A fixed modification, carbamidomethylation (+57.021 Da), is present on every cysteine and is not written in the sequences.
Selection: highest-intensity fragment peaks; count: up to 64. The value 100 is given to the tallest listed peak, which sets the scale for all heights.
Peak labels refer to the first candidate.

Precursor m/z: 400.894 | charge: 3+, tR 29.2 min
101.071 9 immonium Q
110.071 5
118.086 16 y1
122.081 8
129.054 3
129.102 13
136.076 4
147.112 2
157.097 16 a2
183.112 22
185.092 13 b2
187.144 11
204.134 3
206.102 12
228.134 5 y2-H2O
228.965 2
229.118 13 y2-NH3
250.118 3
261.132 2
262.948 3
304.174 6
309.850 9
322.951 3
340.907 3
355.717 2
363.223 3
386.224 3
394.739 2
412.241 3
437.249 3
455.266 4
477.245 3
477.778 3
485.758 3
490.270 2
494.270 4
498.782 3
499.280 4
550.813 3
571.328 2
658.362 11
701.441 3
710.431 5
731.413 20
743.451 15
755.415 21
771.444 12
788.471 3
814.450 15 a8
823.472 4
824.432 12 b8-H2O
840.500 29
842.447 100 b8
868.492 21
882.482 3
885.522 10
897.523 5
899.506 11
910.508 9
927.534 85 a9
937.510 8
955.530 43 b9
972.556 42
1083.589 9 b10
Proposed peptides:
1. SPSKTRGQIQV, probability 90%
Formula: C50H89N17O17; Calculated monoisotopic mass: 1199.6622 Da; Explained intensity: 46%; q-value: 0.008; Source protein: Thymidine kinase, cytosolic (TK1, P04183); Species: Homo sapiens; Neutral mass: 1199.660 Da

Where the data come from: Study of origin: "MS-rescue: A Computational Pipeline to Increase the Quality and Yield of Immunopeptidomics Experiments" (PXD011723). Taxon: Homo sapiens. The analysis was done without digesting the sample with a protease. Measured on Orbitrap Fusion Lumos.